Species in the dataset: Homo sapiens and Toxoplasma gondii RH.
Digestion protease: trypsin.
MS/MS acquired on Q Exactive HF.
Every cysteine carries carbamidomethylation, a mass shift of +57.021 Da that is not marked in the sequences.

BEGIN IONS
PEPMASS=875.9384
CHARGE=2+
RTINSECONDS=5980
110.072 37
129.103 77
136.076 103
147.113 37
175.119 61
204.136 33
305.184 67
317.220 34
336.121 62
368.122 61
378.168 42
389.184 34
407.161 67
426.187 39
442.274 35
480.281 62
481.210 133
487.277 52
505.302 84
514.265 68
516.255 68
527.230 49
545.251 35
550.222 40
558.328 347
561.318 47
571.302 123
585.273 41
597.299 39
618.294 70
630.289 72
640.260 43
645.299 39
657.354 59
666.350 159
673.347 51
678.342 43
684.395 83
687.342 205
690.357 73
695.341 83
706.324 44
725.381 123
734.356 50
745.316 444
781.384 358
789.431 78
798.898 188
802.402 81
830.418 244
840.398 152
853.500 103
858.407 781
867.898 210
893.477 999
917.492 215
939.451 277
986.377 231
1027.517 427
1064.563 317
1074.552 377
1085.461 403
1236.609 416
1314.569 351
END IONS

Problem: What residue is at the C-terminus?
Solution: Lysine [K].

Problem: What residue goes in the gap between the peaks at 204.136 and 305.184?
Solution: The gap comes to 101.048. The residue that fits is threonine (T), residue mass 101.048.

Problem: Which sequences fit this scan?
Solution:
  YTLHDDIPAGYSLTGK, 99%

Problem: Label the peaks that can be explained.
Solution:
mz,ion
110.07,Imm-H
129.10,y1-H2O
136.08,Imm-Y
147.11,y1
204.14,y2
305.18,y3
368.12,internal-HDD
389.18,internal-PAGY
481.21,internal-LHDD
505.30,y5
630.29,b5
678.34,y13-H2O^2+
687.34,y13^2+
725.38,y7
745.32,b6
840.40,b7-H2O
858.41,b7
893.48,y9
1236.61,y12

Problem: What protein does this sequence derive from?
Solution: protein disulfide-isomerase (BN1205_035910, A0A0F7UTV2, Toxoplasma gondii), residues 149 to 164; number of other genes with the same peptide: 1.